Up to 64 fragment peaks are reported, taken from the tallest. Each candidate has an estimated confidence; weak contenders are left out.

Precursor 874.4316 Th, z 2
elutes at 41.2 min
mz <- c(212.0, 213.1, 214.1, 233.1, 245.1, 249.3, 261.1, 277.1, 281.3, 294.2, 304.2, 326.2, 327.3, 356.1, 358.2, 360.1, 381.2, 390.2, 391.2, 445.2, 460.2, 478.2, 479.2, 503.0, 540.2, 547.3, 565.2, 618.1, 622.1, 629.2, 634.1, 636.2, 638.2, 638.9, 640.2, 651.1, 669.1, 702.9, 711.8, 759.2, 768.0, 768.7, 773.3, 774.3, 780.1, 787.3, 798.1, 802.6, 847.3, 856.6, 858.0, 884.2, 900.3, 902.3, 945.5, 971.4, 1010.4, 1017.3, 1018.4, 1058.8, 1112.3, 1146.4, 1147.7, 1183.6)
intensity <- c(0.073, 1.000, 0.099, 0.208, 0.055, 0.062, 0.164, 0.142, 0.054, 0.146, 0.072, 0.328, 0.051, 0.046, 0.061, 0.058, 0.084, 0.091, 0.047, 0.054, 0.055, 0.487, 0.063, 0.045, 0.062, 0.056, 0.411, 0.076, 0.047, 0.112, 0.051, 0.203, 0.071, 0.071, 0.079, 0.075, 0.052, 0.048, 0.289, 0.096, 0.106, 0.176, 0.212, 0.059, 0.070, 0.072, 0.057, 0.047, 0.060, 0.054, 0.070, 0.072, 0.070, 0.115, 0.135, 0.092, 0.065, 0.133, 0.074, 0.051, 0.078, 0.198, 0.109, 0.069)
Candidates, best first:
  LVLFEEDEHASPSFK (99%)
Molecular formula: C80H118N18O26
Calculated monoisotopic mass: 1746.8465 Da
Share of listed intensity explained: 60%
Bonds covered: 12 of 14
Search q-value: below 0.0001
From protein: Prespore-specific transcriptional regulator RsfA (rsfA, P39650)
Protein positions: 232-246
Organism: Bacillus subtilis
Stretches of unproven order: L1-V2, F14-K15
Fragment annotation: y2 = 294.2 | y3 = 381.2 | y4 = 478.2 | y5 = 565.2 | y6 = 636.2 | y7 = 773.3 | y8 = 902.3 | y9 = 1017.3 | y10 = 1146.4 | y11^2+ = 638.2 | y12^2+ = 711.8 | b2 = 213.1 | b3 = 326.2 | b9 = 1112.3 | b10 = 1183.6 | y2-NH3 = 277.1 | y4-H2O = 460.2 | y5-H2O = 547.3 | y11-H2O^2+ = 629.2 | y13-H2O^2+ = 759.2 | a4 = 445.2 | y4 isotope = 479.2 | y7 isotope = 774.3 | y9 isotope = 1018.4

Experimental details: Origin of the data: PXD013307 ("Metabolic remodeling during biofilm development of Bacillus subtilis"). Species sampled: Bacillus subtilis subsp. subtilis NCIB 3610 = ATCC 6051 = DSM 10. The sample: strain: NCIB 3610; material: pellicle biofilm cells; time: 32 h. The digest was prepared with trypsin. The fragmentation method was HCD. Expect fragment mass errors of up to 0.5 m/z.